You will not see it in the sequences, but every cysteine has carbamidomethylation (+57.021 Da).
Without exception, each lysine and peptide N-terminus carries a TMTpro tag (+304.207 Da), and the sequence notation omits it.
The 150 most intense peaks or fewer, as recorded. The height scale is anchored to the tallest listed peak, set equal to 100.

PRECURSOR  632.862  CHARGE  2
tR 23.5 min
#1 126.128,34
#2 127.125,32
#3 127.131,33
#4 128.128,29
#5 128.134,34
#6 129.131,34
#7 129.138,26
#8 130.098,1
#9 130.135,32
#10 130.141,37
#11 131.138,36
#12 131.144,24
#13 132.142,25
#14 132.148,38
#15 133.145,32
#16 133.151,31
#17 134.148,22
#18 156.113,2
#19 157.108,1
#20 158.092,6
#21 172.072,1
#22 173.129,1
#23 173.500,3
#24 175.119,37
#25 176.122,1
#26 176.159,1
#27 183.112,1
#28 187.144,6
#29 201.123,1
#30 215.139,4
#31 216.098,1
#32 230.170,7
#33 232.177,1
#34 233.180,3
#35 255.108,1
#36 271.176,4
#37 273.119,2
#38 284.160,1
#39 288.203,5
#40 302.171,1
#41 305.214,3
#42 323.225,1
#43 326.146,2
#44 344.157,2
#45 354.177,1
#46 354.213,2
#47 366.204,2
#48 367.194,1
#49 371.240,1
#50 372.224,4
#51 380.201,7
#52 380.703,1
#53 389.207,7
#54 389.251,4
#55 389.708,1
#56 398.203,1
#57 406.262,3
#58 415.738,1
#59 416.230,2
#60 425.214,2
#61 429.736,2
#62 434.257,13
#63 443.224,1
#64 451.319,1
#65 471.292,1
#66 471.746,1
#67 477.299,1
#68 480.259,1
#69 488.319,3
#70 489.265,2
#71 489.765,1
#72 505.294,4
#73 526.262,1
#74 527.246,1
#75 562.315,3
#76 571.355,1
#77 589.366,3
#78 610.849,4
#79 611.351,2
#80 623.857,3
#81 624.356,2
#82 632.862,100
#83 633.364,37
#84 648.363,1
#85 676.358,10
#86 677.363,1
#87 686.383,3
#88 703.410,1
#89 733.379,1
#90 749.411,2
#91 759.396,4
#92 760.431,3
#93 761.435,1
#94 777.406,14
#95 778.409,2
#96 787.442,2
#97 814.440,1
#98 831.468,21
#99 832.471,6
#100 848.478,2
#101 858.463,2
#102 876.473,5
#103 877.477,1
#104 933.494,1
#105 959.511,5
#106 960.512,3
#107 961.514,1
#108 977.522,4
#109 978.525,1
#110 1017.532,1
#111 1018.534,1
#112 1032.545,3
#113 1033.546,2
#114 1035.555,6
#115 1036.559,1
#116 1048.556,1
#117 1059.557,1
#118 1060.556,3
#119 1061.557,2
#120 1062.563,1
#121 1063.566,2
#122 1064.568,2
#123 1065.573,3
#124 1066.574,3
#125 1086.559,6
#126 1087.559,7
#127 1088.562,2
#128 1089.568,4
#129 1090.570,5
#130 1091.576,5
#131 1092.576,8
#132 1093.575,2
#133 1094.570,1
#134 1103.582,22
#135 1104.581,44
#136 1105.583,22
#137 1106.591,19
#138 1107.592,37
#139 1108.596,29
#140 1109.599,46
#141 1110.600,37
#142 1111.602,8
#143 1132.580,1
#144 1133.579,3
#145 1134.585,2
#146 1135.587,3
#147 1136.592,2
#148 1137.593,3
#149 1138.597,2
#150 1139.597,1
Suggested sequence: EAGNTVTLR
Conf.: confident, 99%
Chemical formula: C47[13C]7H94N14[15N]2O18; Bonds covered: 8 of 8; Neutral mass: 1263.709 Da; Residues whose order the peaks leave open: none
Fragment matches:
126.128: tag reporter
127.125: tag reporter
127.131: tag reporter
128.128: tag reporter
128.134: tag reporter
129.131: tag reporter
129.138: tag reporter
130.135: tag reporter
130.141: tag reporter
131.138: tag reporter
131.144: tag reporter
132.142: tag reporter
132.148: tag reporter
133.145: tag reporter
133.151: tag reporter
134.148: tag reporter
157.108: y1-H2O
158.092: y1-NH3
175.119: y1
176.122: y1 iso1
255.108: int GNT-H2O
271.176: y2-NH3
273.119: int GNT
284.160: int TVT-H2O
288.203: y2
302.171: int TVT
305.214: intact tag
344.157: int AGNT
371.240: y3-H2O
372.224: y3-NH3
389.251: y3
406.262: a1
434.257: b1
471.292: y4-NH3
477.299: a2
488.319: y4
505.294: b2
562.315: b3
571.355: y5-H2O
589.366: y5
623.857: precursor-H2O²⁺
624.356: precursor-H2O²⁺ iso1
632.862: precursor²⁺
633.364: precursor²⁺ iso1
648.363: a4
676.358: b4
677.363: b4 iso1
686.383: y6-NH3
703.410: y6
749.411: a5
759.396: b5-H2O
760.431: y7
761.435: y7 iso1
777.406: b5
778.409: b5 iso1
814.440: y8-NH3
831.468: y8
832.471: y8 iso1
848.478: a6
858.463: b6-H2O
876.473: b6
877.477: b6 iso1
959.511: b7-H2O
960.512: b7-H2O iso1
961.514: b7-H2O iso2
977.522: b7
978.525: b7 iso1

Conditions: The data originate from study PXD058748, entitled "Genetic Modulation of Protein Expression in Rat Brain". The material is from Rattus norvegicus. Recorded for this sample: material: whole brain. Peptides were generated by digestion with trypsin. Instrument: Orbitrap Fusion (fragmentation by HCD).